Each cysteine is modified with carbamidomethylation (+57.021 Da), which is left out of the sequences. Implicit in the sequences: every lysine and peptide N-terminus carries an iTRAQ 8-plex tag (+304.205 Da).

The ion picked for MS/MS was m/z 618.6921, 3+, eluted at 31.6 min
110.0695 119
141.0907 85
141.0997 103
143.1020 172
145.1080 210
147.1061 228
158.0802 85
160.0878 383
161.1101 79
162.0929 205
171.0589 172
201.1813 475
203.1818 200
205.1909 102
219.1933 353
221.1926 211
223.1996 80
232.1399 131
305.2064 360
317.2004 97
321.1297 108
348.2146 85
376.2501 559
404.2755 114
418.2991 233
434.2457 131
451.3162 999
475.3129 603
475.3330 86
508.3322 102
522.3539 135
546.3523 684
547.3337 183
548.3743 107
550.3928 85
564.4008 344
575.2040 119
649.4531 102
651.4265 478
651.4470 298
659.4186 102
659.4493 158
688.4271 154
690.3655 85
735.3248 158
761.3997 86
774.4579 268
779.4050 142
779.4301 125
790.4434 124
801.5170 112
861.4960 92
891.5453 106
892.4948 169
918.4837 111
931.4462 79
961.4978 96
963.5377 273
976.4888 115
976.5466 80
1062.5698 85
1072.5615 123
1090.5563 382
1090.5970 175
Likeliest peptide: AVALDSDNISLK [near certain]
Chemical formula: C67[13C]14H140N20[15N]2O26; Calculated monoisotopic mass: 1853.0720 Da; Backbone bonds with an ion: 10 of 11; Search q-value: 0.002; Protein: Neuron navigator 1 (Nav1, Q8CH77); Residues: 747-758; Organism: Mus musculus
Peak annotations:
m/z 376.25: b1+
m/z 451.32: y1+
m/z 475.31: b2+
m/z 546.35: b3+
m/z 564.40: y2+
m/z 651.43: y3+
m/z 659.45: b4+
m/z 774.46: b5+
m/z 861.50: b6+
m/z 976.55: y6-NH3+
m/z 1062.57: a8+
m/z 1072.56: b8-H2O+
m/z 1090.56: b8+

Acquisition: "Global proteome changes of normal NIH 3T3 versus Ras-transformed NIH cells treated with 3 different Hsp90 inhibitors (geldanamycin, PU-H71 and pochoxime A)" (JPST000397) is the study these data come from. The biological material was derived from Mus musculus. Cleaved with trypsin. Spectra from TripleTOF 5600.